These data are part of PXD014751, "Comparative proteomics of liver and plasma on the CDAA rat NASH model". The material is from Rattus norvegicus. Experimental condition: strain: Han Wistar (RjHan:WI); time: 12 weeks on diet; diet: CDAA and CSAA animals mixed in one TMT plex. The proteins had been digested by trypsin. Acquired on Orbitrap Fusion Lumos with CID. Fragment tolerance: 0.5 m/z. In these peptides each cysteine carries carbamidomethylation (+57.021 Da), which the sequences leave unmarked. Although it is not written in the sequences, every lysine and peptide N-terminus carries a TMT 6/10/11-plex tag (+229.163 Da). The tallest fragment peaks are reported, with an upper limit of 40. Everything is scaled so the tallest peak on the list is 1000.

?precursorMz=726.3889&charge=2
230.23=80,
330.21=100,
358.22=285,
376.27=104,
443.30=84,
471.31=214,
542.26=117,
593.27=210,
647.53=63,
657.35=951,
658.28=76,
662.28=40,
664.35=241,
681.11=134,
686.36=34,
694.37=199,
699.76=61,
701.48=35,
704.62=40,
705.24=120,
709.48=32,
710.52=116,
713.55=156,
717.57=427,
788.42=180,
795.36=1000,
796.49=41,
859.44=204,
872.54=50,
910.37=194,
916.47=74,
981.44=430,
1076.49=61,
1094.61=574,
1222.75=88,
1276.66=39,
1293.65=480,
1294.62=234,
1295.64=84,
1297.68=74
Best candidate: QIADMAGCK
P(correct): 99%
Molecular formula: C55[13C]8H108N14[15N]2O18S2 | Cleavages seen: 8 of 8 | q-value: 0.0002 | Neutral mass: 1450.763 Da | Residues whose order the peaks leave open: none
Labelled peaks: {"y5": 795.36, "b4": 657.35, "y8": 1094.61, "y7": 981.44, "precursor-H2O++": 717.57, "b1": 358.22, "y4": 664.35, "b2": 471.31, "y3": 593.27, "b6": 859.44, "y6": 910.37, "b5": 788.42, "b3": 542.26, "y1": 376.27, "a1": 330.21, "a2": 443.30, "b4 13C": 658.28, "b7": 916.47, "y5 13C": 796.49}